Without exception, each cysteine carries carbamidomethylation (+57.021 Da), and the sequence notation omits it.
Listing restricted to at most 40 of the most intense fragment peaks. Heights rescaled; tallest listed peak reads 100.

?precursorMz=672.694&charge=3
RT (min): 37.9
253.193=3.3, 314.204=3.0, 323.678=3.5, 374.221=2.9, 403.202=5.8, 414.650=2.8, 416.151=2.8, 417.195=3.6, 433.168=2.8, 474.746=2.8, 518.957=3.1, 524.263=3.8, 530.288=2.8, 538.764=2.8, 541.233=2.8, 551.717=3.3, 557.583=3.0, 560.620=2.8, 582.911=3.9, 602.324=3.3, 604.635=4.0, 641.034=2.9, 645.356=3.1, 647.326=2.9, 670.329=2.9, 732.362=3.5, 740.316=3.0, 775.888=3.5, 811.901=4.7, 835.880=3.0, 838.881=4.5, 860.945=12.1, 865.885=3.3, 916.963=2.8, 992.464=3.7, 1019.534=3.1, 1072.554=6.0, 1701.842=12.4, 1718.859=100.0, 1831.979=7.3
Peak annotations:
internal PANINH	647.326
y14++	775.888
y10	1072.554
y16-NH3	1701.842
y16	1718.859
y17	1831.979
Candidate sequences:
* AIIPANINHGELEPMAIGR (prob. 0.60)
* none of these (prob. 0.40)

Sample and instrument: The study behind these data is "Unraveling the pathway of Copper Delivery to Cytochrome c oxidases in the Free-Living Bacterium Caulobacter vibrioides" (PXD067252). The specimen is from Caulobacter vibrioides NA1000. The sample: strain: NA1000; material: whole cells. Enzyme used for proteolysis: trypsin. Instrument of acquisition: timsTOF Pro.